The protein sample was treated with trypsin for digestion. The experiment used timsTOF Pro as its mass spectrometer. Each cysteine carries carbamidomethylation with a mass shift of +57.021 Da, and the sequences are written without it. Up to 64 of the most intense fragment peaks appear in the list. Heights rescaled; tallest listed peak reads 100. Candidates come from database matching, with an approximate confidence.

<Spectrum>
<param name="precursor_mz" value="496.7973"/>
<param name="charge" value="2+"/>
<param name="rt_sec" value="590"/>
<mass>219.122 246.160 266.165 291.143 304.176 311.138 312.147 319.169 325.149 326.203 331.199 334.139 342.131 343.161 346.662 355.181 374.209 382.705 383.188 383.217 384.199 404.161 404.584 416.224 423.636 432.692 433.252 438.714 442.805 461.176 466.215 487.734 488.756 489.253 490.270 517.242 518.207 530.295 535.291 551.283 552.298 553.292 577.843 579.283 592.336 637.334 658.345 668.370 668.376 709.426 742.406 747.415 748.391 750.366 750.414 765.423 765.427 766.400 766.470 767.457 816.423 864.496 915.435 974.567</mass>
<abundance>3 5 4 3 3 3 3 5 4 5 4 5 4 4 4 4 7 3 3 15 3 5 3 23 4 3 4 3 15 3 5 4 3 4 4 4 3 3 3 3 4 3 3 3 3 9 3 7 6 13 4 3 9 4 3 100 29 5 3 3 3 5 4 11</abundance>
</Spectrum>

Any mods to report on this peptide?
No, none.

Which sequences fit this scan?
KVPGEVVHK (99%)

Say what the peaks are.
y6+ (668.370), y7+ +P (765.427), y7++ (383.217), y8+ +V (864.496), b7+ (709.426), y7-H2O+ (747.415), y7-H2O++ (374.209)

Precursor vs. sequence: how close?
Theoretical m/z = 496.7980, thus error = -1.4 ppm.